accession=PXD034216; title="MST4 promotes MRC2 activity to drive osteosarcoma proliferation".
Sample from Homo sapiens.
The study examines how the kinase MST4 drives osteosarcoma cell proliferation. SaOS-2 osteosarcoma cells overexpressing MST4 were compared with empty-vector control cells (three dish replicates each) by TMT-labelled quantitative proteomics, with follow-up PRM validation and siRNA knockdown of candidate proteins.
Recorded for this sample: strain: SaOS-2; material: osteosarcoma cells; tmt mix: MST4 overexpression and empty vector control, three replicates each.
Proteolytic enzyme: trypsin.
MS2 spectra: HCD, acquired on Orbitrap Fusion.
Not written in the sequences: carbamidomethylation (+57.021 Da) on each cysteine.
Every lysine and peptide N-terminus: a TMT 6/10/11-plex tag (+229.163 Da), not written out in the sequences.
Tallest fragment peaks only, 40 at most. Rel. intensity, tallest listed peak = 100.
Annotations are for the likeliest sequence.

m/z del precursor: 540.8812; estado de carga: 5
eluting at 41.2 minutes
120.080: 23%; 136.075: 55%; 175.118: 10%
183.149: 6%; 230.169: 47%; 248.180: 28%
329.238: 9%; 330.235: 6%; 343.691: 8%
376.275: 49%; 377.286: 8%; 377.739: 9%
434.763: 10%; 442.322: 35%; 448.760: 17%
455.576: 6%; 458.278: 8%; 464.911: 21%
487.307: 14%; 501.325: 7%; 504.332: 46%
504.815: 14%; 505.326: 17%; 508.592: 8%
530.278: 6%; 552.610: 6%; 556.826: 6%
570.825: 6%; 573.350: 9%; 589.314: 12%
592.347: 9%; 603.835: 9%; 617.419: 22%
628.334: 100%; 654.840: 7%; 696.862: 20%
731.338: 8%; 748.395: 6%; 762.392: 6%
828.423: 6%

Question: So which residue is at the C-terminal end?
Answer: It is lysine (K).

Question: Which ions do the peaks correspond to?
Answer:
m/z 376.28: y(1)
m/z 504.33: y(2)
m/z 617.42: y(3)
m/z 377.74: y(4)²⁺
m/z 589.31: y(7)²⁺
m/z 654.84: y(8)²⁺
m/z 530.28: b(3)
m/z 343.69: b(4)²⁺
m/z 448.76: b(6)²⁺
m/z 570.83: b(8)²⁺
m/z 628.33: b(9)²⁺
m/z 696.86: b(10)²⁺
m/z 464.91: b(10)³⁺
m/z 762.39: b(11)²⁺
m/z 508.59: b(11)³⁺
m/z 487.31: y(2)-NH3
m/z 120.08: immonium F
m/z 136.08: immonium Y
m/z 230.17: whole tag

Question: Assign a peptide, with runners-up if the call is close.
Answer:
* GNERPIPFDHMMYEHLQK (almost certain, 99%)